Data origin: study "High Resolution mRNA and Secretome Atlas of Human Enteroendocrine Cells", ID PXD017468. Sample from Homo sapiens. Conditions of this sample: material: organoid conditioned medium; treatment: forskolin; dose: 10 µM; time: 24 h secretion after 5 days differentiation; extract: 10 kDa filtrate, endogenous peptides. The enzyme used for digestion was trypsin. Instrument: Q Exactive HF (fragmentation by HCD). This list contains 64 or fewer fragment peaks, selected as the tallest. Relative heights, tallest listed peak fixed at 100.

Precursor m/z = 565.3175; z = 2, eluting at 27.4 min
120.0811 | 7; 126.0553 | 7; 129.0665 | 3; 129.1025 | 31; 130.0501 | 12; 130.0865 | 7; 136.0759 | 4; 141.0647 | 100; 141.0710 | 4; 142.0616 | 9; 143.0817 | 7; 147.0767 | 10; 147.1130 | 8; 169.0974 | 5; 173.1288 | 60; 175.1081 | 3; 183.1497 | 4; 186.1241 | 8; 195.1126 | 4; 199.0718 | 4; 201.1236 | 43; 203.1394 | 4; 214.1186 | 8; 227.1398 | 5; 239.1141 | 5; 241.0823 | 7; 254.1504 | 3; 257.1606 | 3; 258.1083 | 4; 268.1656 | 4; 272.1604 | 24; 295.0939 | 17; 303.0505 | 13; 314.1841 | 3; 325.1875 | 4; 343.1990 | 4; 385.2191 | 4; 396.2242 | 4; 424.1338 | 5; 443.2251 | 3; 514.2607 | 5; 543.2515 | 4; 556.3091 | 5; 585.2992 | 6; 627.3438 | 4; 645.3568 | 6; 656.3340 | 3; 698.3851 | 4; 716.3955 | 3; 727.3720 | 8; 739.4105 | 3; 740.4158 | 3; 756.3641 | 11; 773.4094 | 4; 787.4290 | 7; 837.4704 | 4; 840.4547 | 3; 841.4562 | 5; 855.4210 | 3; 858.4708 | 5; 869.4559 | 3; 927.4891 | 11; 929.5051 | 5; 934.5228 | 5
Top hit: SLAAAAGKQELA
Confidence: near certain
Modifications: none
Molecular formula: C48H84N14O17
Precursor error: +5.8 ppm
From protein: Somatostatin (SST, P61278)
Residues: 38-49
Organism: Homo sapiens
Neutral mass: 1128.620 Da
Termini: one end was not made by the enzyme
Peak identities: a2 173.1288, b2 201.1236, y2 203.1394, AAA internal 214.1186, b3-18 254.1504, AGK internal 257.1606, b3 272.1604, GKQ internal 314.1841, b4-18 325.1875, b4 343.1990, AGKQ internal 385.2191, b5-18 396.2242, GKQE internal 443.2251, prec-18^2 556.3091, y6-18 627.3438, y6 645.3568, y7-18 698.3851, y7 716.3955, y8 787.4290, y9-18 840.4547, y9 858.4708, b10 927.4891, y10 929.5051